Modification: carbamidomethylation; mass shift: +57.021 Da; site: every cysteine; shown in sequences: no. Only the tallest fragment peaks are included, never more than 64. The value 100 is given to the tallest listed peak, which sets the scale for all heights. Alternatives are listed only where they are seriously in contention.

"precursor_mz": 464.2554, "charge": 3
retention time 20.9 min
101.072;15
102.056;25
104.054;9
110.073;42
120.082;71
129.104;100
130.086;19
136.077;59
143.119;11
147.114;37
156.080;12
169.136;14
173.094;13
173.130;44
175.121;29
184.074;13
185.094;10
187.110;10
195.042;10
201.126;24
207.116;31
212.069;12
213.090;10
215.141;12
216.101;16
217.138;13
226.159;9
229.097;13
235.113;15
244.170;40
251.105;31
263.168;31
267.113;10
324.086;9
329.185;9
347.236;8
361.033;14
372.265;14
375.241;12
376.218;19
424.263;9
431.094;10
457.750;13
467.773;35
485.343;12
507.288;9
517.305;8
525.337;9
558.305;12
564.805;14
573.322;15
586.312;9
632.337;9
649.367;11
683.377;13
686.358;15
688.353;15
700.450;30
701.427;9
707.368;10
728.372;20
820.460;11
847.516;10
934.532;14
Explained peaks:
y1: 147.11
y2: 244.17
y3: 372.27
y4: 485.34
y6: 700.45
y7: 847.52
y7(2+): 424.26
y8: 934.53
y8(2+): 467.77
y9(2+): 517.31
b2: 229.10
y1-H2O: 129.10
y1-NH3: 130.09
y2-H2O: 226.16
y10-NH3(2+): 573.32
b2-NH3: 212.07
internal-SQI: 329.19
immonium Q: 101.07
immonium E: 102.06
immonium F: 120.08
Match: NNEVSFSQIKPK [high, 99%]
Modifications: none; Chemical formula: C61H99N17O20; Monoisotopic mass: 1389.7252 Da; Precursor mass error: +13.7 ppm; Share of listed intensity explained: 41%; Cleavages seen: 9 of 11; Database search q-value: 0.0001; From protein: Receptor-type tyrosine-protein phosphatase eta (PTPRJ, Q12913); Taxon: Homo sapiens; Stretches of unproven order: S7-Q8

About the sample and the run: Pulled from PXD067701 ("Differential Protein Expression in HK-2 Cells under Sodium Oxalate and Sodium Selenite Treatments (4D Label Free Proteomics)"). The sample is from Homo sapiens. Recorded for this sample: strain: HK-2; material: cells. Digestion: trypsin. Instrument: Q Exactive (fragmentation by HCD).